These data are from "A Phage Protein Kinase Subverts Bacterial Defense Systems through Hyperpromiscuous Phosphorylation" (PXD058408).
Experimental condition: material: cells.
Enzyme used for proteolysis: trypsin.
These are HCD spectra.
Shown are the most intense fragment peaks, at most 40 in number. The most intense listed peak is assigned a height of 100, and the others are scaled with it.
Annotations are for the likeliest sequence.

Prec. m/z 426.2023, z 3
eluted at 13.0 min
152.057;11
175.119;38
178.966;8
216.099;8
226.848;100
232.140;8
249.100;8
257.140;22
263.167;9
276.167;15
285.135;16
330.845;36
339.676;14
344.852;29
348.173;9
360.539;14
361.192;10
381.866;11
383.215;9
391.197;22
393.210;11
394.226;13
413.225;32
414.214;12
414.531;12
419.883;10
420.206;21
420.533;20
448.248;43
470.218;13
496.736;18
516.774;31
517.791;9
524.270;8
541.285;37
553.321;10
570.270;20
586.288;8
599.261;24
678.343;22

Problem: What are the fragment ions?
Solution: 175.119 (y(1)), 276.167 (y(2)), 413.225 (y(3)), 541.285 (y(4)), 678.343 (y(5)), 339.676 (y(5)++), 496.736 (y(8)++), 570.270 (y(9)++), 285.135 (b(2)), 470.218 (b(4)), 599.261 (b(5)), 257.140 (a(2))

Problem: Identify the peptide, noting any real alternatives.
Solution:
1) HFNAEHQHTR - 99%

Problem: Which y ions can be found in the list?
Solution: y1, y2, y3, y4, y5, y8 and y9.